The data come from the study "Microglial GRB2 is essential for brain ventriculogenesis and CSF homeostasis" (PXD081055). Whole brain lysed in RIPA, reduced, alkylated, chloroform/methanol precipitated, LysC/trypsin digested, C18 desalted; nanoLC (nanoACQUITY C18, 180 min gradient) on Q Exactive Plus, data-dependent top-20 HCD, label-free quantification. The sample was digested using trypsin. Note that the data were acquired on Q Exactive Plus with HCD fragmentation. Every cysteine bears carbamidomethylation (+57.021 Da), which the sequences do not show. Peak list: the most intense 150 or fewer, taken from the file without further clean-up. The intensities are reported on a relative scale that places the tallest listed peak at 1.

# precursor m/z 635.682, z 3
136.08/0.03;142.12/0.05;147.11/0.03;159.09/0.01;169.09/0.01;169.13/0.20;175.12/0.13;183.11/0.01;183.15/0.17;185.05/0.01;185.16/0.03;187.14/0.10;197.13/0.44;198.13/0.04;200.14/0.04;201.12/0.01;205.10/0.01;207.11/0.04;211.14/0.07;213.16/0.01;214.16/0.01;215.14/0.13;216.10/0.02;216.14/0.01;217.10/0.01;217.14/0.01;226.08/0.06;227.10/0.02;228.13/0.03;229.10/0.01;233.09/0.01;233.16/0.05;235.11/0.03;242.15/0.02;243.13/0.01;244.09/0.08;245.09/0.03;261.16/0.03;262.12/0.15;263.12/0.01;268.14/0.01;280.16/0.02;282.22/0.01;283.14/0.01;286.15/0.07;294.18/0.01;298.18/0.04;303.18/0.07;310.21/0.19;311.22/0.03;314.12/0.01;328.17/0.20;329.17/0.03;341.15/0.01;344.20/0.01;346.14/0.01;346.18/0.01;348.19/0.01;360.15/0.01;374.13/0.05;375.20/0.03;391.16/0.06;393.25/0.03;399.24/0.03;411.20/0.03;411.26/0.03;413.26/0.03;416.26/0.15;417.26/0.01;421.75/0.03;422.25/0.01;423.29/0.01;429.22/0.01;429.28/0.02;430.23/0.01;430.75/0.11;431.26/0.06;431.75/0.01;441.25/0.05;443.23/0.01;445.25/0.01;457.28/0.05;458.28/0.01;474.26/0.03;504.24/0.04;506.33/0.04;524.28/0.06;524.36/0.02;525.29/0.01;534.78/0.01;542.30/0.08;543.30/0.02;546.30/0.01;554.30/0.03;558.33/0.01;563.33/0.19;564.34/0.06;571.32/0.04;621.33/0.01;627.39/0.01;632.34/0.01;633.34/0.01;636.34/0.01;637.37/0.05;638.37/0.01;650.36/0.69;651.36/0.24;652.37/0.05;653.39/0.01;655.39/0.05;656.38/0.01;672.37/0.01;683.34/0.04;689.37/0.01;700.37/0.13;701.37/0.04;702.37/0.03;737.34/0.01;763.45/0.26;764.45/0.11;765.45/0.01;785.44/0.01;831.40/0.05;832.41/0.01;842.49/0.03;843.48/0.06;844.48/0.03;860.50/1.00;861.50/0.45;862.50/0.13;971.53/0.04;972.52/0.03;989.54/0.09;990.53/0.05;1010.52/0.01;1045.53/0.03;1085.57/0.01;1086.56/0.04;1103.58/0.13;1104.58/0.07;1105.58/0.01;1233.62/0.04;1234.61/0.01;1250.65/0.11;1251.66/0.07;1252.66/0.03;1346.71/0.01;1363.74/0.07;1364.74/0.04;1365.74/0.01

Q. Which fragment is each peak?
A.
  175.12 y1 +R
  303.18 y2 +Q
  416.26 y3 +L
  563.33 y4 +F
  650.36 y5 +S
  763.45 y6 +L
  860.50 y7 +P
  430.75 y7 2+
  989.54 y8 +E
  1103.58 y9 +N
  1250.65 y10 +F
  1363.74 y11 +I
  215.14 b2 +IT
  346.18 b3 +M
  443.23 b4 +P
  542.30 b5 +V
  655.39 b6 +I
  1045.53 b9 +FNE
  286.15 y2-NH3
  399.24 y3-NH3
  546.30 y4-NH3
  633.34 y5-NH3
  842.49 y7-H2O
  843.48 y7-NH3
  421.75 y7-H2O 2+
  971.53 y8-H2O
  1085.57 y9-H2O
  1086.56 y9-NH3
  1233.62 y10-NH3
  1346.71 y11-NH3
  197.13 b2-H2O
  328.17 b3-H2O
  637.37 b6-H2O
  187.14 a2
  627.39 a6
  183.11 internal-LS-H2O
  183.15 internal-PL-CO
  185.16 internal-VI-CO
  201.12 internal-LS
  205.10 internal-TM-CO
  207.11 internal-SF-CO
  211.14 internal-PL
  213.16 internal-VI
  214.16 internal-LQ-CO
  216.10 internal-NE-CO
  217.10 internal-SF-H2O
  226.08 internal-NE-H2O
  227.10 internal-EP
  229.10 internal-MP
  233.09 internal-TM
  233.16 internal-IF-CO
  235.11 internal-SF
  242.15 internal-LQ
  244.09 internal-NE
  261.16 internal-IF
  262.12 internal-FN
  280.16 internal-PLS-H2O
  298.18 internal-PLS
  310.21 internal-PVI
  341.15 internal-NEP
  348.19 internal-LSF
  375.20 internal-IFN
  391.16 internal-FNE
  429.22 internal-TMPV
  441.25 internal-MPVI
  445.25 internal-PLSF
  457.28 internal-PVIF
  504.24 internal-IFNE
  558.33 internal-PLSFL
  571.32 internal-PVIFN
  700.37 internal-PVIFNE
  198.13 b2-H2O M+1
  216.14 b2 M+1
  245.09 internal-NE M+1
  263.12 internal-FN M+1
  311.22 internal-PVI M+1
  329.17 b3-H2O M+1
  422.25 y7-H2O 2+ M+1
  431.26 y7 2+ M+1
  458.28 internal-PVIF M+1
  543.30 b5 M+1
  564.34 y4 M+1
  638.37 b6-H2O M+1
  651.36 y5 M+1
  652.37 y5 M+2
  701.37 internal-PVIFNE M+1
  702.37 internal-PVIFNE M+2
  764.45 y6 M+1
  765.45 y6 M+2
  844.48 y7-NH3 M+1
  861.50 y7 M+1
  862.50 y7 M+2
  972.52 y8-H2O M+1
  990.53 y8 M+1
  1104.58 y9 M+1
  1105.58 y9 M+2
  1251.66 y10 M+1
  1252.66 y10 M+2
  1364.74 y11 M+1
  1365.74 y11 M+2

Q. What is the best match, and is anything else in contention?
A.
  ITMPVIFNEPLSFLQR (confidence 99%)

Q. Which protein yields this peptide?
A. Oxysterol-binding protein-related protein 1 (Osbpl1a, Q91XL9), residues 564 to 579.

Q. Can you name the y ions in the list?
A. y1, y2, y3, y4, y5, y6, y7, y8, y9, y10 and y11.

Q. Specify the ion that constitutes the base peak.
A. The identity of the m/z 860.50 peak is y7: the last 7 residues (PLSFLQR), charge 1+.